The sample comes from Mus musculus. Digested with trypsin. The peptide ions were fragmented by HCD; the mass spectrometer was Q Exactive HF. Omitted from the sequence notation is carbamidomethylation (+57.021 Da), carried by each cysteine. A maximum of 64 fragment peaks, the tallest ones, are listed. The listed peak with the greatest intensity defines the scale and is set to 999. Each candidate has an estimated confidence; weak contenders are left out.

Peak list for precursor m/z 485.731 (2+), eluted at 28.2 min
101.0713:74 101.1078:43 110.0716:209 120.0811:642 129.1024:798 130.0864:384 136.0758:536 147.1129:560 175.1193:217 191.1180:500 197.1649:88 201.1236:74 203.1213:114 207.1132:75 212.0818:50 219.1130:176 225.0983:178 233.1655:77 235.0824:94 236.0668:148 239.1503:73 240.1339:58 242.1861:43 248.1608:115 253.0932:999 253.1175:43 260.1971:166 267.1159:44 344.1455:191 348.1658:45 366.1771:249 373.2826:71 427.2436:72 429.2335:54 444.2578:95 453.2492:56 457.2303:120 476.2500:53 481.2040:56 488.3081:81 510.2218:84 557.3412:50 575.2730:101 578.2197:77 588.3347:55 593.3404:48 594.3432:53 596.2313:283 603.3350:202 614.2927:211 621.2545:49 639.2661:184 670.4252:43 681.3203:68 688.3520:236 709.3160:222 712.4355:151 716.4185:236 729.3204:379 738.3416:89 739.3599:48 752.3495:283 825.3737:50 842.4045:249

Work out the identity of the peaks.
147.1129 -> y1 +K; 248.1608 -> y2 +T; 510.2218 -> y4 +M(+15.99)D; 639.2661 -> y5 +E; 752.3495 -> y6 +L; 219.1130 -> b2 +AF; 129.1024 -> y1-H2O; 130.0864 -> y1-NH3; 621.2545 -> y5-H2O; 688.3520 -> y6-CH4SO; 191.1180 -> a2; 101.1078 -> imm. K; 120.0811 -> imm. F

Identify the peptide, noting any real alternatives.
AFLEM(+15.99)DTK (very high, 99%)